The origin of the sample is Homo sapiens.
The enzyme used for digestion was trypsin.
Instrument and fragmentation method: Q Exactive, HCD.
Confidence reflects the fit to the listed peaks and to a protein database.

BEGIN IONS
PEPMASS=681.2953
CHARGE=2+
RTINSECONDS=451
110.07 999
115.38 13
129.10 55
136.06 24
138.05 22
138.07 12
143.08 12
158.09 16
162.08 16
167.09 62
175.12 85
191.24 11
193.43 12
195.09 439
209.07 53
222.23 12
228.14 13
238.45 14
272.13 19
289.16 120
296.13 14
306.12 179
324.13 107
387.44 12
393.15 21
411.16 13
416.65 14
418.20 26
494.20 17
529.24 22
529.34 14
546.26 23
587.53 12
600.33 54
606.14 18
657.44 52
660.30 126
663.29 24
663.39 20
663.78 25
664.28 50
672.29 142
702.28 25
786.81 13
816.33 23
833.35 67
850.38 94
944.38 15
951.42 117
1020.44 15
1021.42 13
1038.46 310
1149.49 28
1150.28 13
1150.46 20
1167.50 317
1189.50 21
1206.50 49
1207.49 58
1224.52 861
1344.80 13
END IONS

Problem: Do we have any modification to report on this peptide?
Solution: Yes. To be listed: oxidation to kynurenine on W6.

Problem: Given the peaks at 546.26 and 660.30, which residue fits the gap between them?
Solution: The residue mass of asparagine (N) is 114.04, which matches the gap of 114.04.

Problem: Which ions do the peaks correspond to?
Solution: {"175.12": "y1", "289.16": "y2", "418.20": "y3", "546.26": "y4", "660.30": "y5", "850.38": "y6", "951.42": "y7", "1038.46": "y8", "1167.50": "y9", "1224.52": "y10", "195.09": "b2", "324.13": "b3", "411.16": "b4", "702.28": "b6", "816.33": "b7", "944.38": "b8", "158.09": "y1-NH3", "272.13": "y2-NH3", "529.24": "y4-NH3", "833.35": "y6-NH3", "1021.42": "y8-NH3", "1149.49": "y9-H2O", "1150.46": "y9-NH3", "1206.50": "y10-H2O", "1207.49": "y10-NH3", "306.12": "b3-H2O", "393.15": "b4-H2O", "494.20": "b5-H2O", "167.09": "a2", "296.13": "a3", "672.29": "precursor-H2O^2", "110.07": "H immonium"}

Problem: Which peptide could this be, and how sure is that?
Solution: HGESTW(+3.99)NQENR (prob. 90%)

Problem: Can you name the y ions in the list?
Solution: y1, y2, y3, y4, y5, y6, y7, y8, y9 and y10.

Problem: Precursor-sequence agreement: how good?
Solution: Calc. m/z 681.2951, error +0.3 ppm.

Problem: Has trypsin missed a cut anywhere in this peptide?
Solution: No, none.

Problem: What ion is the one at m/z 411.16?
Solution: Ion b4 is the peak at m/z 411.16: the first 4 residues (HGES), charge 1+.